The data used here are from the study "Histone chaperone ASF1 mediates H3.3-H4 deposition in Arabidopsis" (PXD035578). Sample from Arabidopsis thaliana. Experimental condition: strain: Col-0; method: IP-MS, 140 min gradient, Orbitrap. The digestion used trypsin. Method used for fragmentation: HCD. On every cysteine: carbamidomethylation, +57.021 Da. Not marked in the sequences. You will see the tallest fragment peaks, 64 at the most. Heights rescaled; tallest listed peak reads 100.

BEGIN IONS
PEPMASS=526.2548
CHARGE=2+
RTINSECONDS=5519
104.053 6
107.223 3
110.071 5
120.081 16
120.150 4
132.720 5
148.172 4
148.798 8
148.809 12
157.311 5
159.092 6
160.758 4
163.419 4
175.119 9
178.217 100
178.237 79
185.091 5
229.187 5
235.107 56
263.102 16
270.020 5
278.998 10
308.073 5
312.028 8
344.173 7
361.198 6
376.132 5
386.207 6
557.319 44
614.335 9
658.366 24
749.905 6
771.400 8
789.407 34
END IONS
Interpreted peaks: [(104.053, "imm(M)"), (120.081, "imm(F)"), (159.092, "imm(W)"), (175.119, "y1"), (235.107, "a2"), (263.102, "b2"), (344.173, "y2-NH3"), (361.198, "y2"), (376.132, "b3-H2O"), (557.319, "y4"), (658.366, "y5"), (771.400, "y6-H2O"), (789.407, "y6")]
Plausible peptides: {"DFMTPVWR": "99%"}
PTMs: none; Chemical formula: C49H70N12O12S; Monoisotopic mass: 1050.4957 Da; Bond coverage: 5 of 7; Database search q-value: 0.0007; Protein match: Protein transport protein SEC13 homolog B (SEC13B, O64740); Position in protein: 257-264; Measured neutral mass: 1050.495 Da; Residues the ladder does not order: D1-F2, P5-V6